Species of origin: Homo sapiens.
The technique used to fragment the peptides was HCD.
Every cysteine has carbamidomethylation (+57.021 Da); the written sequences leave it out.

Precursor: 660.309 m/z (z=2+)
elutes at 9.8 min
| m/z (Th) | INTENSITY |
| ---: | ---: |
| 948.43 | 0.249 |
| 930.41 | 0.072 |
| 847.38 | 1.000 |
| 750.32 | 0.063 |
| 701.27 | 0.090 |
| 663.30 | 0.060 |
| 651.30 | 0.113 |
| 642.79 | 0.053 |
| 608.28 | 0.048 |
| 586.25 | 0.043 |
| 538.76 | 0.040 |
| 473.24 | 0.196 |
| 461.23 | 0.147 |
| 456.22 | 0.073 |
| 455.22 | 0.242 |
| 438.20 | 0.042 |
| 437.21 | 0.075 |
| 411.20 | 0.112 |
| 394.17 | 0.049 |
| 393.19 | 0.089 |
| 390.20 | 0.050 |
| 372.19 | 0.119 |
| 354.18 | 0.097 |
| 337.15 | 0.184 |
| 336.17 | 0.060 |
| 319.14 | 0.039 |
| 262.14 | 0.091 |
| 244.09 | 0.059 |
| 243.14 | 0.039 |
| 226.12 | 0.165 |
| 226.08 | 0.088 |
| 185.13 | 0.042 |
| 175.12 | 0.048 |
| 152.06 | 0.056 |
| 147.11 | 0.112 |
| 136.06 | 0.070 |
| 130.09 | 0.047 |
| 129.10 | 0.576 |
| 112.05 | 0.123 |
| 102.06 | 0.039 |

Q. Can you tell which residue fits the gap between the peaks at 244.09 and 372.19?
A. The residue matching the gap of 128.10 is lysine (K), residue mass 128.09.

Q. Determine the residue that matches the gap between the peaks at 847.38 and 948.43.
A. The difference is 101.05, which corresponds to threonine (T), residue mass 101.05.

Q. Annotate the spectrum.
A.
y_1: 147.11
y_2: 262.14
y_3: 390.20
y_4: 461.23
y_6: 663.30
y_7: 750.32
y_8: 847.38
y_9: 948.43
y_10(2+): 538.76
b_2: 244.09
b_3: 372.19
b_4: 473.24
b_9: 930.41
y_1-18: 129.10
y_1-17: 130.09
b_2-18: 226.08
b_3-18: 354.18
b_4-18: 455.22
a_1: 102.06
p-18(2+): 651.30
NK internal: 243.14
PSSDAQ internal: 586.25

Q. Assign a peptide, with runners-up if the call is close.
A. ENKTPSSDAQDK, probability 0.99

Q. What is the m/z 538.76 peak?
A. m/z 538.76 corresponds to y_10(2+), i.e. the last 10 residues (KTPSSDAQDK), charge 2+.